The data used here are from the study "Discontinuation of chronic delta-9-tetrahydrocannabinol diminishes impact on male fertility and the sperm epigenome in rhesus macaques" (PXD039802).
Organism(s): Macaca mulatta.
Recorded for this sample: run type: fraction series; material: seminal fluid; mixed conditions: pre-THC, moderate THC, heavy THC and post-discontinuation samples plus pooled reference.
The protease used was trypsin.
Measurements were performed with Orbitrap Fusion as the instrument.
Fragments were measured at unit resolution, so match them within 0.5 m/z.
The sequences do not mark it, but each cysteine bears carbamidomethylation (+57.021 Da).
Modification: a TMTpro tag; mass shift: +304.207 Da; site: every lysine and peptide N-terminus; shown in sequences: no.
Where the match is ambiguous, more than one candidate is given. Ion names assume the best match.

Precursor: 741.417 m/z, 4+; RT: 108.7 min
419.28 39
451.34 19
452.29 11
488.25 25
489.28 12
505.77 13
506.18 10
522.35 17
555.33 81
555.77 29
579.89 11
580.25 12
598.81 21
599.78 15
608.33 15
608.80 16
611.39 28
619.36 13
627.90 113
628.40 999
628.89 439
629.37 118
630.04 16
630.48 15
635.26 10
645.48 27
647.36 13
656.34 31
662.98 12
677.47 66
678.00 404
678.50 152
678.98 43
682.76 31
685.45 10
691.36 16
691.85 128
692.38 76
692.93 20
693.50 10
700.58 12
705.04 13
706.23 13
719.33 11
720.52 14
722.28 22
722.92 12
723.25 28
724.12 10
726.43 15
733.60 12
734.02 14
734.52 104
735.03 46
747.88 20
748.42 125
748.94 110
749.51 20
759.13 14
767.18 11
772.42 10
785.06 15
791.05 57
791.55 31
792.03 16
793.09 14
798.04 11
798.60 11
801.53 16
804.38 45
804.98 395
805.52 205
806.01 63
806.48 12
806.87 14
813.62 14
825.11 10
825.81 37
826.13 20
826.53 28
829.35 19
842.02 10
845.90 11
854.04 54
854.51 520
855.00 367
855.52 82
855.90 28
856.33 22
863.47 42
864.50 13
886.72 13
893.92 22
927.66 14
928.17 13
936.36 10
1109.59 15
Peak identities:
* 555.33 = b(7)(2+)
* 611.39 = y(2)
* 628.40 = y(5)(2+)
* 656.34 = b(9)(2+)
* 677.47 = b(3)
* 678.00 = y(6)(2+)
* 691.85 = b(10)(2+)
* 734.52 = b(4)
* 748.42 = b(11)(2+)
* 791.05 = y(8)(2+)
* 804.98 = b(12)(2+)
* 826.53 = y(9)(2+)
* 854.51 = b(13)(2+)
* 863.47 = b(5)
* 864.50 = b(5) isotope
Top candidate: CLVGEFVSDALLVPDKCK
Confidence: very high
Molecular formula: C114[13C]21H223N25[15N]6O37S2; Monoisotopic mass: 2961.6489 Da; Intensity explained: 50%; Cleavages seen: 10 of 17; Residues whose order the peaks leave open: C1-V3, F6-V7, S8-D9, P14-K16, C17-K18